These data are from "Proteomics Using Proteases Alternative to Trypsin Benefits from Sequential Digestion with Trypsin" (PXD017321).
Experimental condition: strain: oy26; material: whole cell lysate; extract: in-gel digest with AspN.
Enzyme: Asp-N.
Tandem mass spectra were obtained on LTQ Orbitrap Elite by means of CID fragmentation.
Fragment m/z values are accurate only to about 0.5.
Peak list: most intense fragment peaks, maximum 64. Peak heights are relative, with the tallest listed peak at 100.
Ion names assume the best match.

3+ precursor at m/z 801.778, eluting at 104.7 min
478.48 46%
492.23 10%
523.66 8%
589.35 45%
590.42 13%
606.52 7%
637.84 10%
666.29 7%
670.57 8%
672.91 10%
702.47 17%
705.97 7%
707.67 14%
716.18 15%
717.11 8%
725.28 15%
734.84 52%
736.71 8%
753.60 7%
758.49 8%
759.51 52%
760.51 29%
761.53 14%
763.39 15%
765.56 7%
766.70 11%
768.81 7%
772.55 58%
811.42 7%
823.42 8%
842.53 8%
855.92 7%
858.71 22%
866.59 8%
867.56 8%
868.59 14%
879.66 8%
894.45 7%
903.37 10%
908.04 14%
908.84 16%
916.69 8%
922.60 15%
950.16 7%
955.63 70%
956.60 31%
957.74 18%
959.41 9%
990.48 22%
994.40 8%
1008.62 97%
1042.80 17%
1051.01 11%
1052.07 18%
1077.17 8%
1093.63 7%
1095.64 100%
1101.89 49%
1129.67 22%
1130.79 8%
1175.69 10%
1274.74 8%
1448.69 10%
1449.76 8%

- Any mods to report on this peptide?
  Negative.

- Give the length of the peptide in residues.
  Its length is 23 residues.

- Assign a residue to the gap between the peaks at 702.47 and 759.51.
  The peaks are 57.04 apart, matching glycine (G) with residue mass 57.02.

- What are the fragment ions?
  y5 589.35
y6 +I 702.47
y7 +G 759.51
y9 +PV 955.63
y9²⁺ 478.48
y11 +SS 1129.67
y17²⁺ 903.37
y20²⁺ +SPL 1052.07
b7 670.57
b11 1175.69
b12 +V 1274.74
b12²⁺ 637.84
b14 +SS 1448.69
b14²⁺ 725.28
b18²⁺ 908.04
b21³⁺ +TER 734.84
b22³⁺ +L 772.55
b8-H2O 765.56
b14-H2O²⁺ 716.18
b17-H2O²⁺ 842.53
y8 or y16-H2O²⁺ 858.71
y10 or y20-H2O²⁺ 1042.80
y5+i 590.42
y7+i 760.51
y9+i 956.60
y11+i 1130.79
b14+i 1449.76

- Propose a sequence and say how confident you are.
  DVSSPLAIKTYVSSPVGITERLA
Estimated confidence: 0.99